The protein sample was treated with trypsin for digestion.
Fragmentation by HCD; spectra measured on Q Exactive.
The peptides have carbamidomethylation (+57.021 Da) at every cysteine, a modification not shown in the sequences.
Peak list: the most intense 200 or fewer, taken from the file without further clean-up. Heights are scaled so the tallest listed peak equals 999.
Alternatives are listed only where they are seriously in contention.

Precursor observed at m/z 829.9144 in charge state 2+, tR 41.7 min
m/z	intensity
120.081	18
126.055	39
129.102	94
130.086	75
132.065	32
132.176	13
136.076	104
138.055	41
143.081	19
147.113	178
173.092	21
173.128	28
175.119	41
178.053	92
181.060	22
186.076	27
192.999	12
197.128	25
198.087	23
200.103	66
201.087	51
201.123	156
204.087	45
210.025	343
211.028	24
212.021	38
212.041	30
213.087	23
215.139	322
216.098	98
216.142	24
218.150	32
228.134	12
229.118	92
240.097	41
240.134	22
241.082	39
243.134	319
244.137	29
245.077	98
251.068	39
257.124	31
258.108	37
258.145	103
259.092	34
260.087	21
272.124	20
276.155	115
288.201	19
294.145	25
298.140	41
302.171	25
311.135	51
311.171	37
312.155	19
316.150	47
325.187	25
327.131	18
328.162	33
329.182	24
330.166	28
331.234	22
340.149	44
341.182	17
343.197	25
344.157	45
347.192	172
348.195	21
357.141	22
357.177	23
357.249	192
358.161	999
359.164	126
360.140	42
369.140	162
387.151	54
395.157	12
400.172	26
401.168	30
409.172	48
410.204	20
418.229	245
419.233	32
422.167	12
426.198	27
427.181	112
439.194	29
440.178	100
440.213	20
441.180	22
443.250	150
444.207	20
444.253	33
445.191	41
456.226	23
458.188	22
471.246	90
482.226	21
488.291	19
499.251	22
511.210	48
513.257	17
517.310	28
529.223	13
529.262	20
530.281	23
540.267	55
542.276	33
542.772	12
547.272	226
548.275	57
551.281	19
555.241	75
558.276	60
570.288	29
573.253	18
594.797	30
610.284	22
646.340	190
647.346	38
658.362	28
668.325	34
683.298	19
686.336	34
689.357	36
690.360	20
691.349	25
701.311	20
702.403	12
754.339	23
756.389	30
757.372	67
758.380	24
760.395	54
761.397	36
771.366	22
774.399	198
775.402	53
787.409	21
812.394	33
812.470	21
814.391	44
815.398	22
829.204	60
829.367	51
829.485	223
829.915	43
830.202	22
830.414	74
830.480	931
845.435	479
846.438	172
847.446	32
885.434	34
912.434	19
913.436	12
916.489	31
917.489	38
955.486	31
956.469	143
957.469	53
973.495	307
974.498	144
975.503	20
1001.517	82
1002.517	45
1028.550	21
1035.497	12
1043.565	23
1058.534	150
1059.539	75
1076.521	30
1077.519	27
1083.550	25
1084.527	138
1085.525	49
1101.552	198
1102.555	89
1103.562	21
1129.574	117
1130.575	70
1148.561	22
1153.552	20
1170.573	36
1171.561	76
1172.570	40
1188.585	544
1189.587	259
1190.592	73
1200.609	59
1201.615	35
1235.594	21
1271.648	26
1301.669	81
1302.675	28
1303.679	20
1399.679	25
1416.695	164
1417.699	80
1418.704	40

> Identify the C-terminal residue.
Residue: lysine (K).

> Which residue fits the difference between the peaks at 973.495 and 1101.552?
They sit 128.057 apart, and that matches glutamine (Q) (residue mass 128.059).

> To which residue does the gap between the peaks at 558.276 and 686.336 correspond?
The spacing of 128.060 matches glutamine (Q), whose residue mass is 128.059.

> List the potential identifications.
IEDLSQQAQVEAAEK
Match confidence: near certain, 99%
Alternatives: none in contention

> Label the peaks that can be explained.
129.102 -> y1-H2O, 130.086 -> y1-NH3, 143.081 -> int. AA, 147.113 -> y1, 173.092 -> int. EA-CO, 173.128 -> int. LS-CO, 198.087 -> int. SQ-H2O, 200.103 -> int. QA, 201.087 -> int. EA, 201.123 -> int. LS, 215.139 -> a2, 216.098 -> int. SQ, 216.142 -> a2 iso1, 228.134 -> int. QV, 229.118 -> int. DL, 243.134 -> b2, 244.137 -> b2 iso1, 245.077 -> int. ED, 257.124 -> int. QQ, 258.145 -> y2-H2O, 272.124 -> int. EAA, 276.155 -> y2, 298.140 -> int. DLS-H2O, 316.150 -> int. DLS, 328.162 -> int. QQA, 329.182 -> y3-H2O, 330.166 -> a3, 340.149 -> b3-H2O, 344.157 -> int. SQQ, 347.192 -> y3, 348.195 -> y3 iso1, 357.177 -> int. QVE, 358.161 -> b3, 359.164 -> b3 iso1, 401.168 -> int. EAAE, 418.229 -> y4, 419.233 -> y4 iso1, 443.250 -> a4, 444.207 -> int. DLSQ, 444.253 -> a4 iso1, 445.191 -> int. EDLS, 471.246 -> b4, 529.262 -> y5-H2O, 530.281 -> a5, 540.267 -> b5-H2O, 542.276 -> y10-H2O^2, 547.272 -> y5, 548.275 -> y5 iso1, 551.281 -> y10^2, 558.276 -> b5, 594.797 -> y11^2, 646.340 -> y6, 647.346 -> y6 iso1, 668.325 -> b6-H2O, 686.336 -> b6, 756.389 -> y7-H2O, 757.372 -> y7-NH3, 758.380 -> y7-NH3 iso1, 774.399 -> y7, 775.402 -> y7 iso1, 814.391 -> b7, 815.398 -> b7 iso1, 829.915 -> precursor^2, 830.414 -> precursor^2 iso1, 845.435 -> y8, 846.438 -> y8 iso1, 847.446 -> y8 iso2, 885.434 -> b8, 955.486 -> y9-H2O, 956.469 -> y9-NH3, 957.469 -> y9-NH3 iso1, 973.495 -> y9, 974.498 -> y9 iso1, 975.503 -> y9 iso2, 1083.550 -> y10-H2O, 1084.527 -> y10-NH3, 1085.525 -> y10-NH3 iso1, 1101.552 -> y10, 1102.555 -> y10 iso1, 1103.562 -> y10 iso2, 1170.573 -> y11-H2O, 1171.561 -> y11-NH3, 1172.570 -> y11-NH3 iso1, 1188.585 -> y11, 1189.587 -> y11 iso1, 1190.592 -> y11 iso2, 1301.669 -> y12, 1302.675 -> y12 iso1, 1303.679 -> y12 iso2, 1399.679 -> y13-NH3, 1416.695 -> y13, 1417.699 -> y13 iso1, 1418.704 -> y13 iso2

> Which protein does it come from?
NAC-A/B domain-containing protein (PLOB_00044494, A0ABN8PJU3), residues 119 to 133.

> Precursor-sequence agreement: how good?
Taking 829.9152 as the calculated m/z, the error equals -1.0 ppm.

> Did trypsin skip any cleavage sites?
Zero missed sites.